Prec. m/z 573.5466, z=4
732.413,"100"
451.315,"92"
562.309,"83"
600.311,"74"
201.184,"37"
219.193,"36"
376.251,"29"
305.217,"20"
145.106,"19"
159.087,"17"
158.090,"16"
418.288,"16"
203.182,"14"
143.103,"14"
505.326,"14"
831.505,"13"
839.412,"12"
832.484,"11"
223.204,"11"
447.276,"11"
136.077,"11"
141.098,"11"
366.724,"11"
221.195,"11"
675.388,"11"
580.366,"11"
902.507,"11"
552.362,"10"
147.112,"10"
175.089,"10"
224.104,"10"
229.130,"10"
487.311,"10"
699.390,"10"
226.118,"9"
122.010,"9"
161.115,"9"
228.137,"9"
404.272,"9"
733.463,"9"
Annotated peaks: y_1 +K[+304.2054] = 451.315; y_2 +C[+45.9877] = 600.311; y_3 +V = 699.390; b_1 +[+304.2054]-A = 376.251; b_2 +A = 447.276; b_3 +D = 562.309; b_4 +I = 675.388; b_5 +G = 732.413; b_7 +VA = 902.507
Candidate sequences:
  [+304.2054]-AADIGVAMGQTGTDVC[+45.9877]K[+304.2054] | confident, 99%
Chemical formula: C81[13C]14H163N25[15N]2O31S3
Calculated monoisotopic mass: 2290.1581 Da
Share of listed intensity explained: 50%
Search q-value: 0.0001
Protein's organism: Homo sapiens
Measured neutral mass: 2290.157 Da

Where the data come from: This sample is of Homo sapiens origin. Sample conditions: strain: Calu-3; material: cells. Proteins were cut into peptides with trypsin. Instrument of acquisition: TripleTOF 5600.